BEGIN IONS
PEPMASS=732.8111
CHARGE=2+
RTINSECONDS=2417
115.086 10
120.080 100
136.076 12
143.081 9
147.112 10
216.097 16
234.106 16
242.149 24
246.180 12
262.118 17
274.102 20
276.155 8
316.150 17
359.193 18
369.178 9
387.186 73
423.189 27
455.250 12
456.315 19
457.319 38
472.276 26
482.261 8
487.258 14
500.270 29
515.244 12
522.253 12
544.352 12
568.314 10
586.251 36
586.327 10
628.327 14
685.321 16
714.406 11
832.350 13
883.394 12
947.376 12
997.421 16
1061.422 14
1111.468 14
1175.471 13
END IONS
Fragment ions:
a(2): 115.086
imm F: 120.080
imm Y: 136.076
b(2): 143.081
y(1): 147.112
y(2): 276.155
y(3)-CH4SO: 359.193
y(3): 423.189
y(4)-CH4SO: 522.253
y(4): 586.251
y(5): 685.321
y(6): 832.350
y(7): 947.376
y(8)-CH4SO: 997.421
y(8): 1061.422
y(9)-CH4SO: 1111.468
y(9): 1175.471
Top hit: AAFNNDM[+15.9949]VYM[+15.9949]EK (confidence 0.99)
Mods: oxidation on M7 and oxidation on M10
Share of listed intensity explained: 44%
Bond coverage: 10 of 11
Measured neutral mass: 1463.608 Da

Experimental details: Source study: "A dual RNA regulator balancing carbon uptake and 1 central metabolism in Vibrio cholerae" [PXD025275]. The sample was prepared from Vibrio cholerae O1 biovar El Tor str. N16961. Conditions of this sample: material: cell lysate immunoprecipitate; genotype: wild type with empty vector control; treatment: anti-FLAG pull-down; medium: LB; time: mid-log phase. The proteins underwent trypsin digestion. Instrument and fragmentation method: Q Exactive Plus, HCD.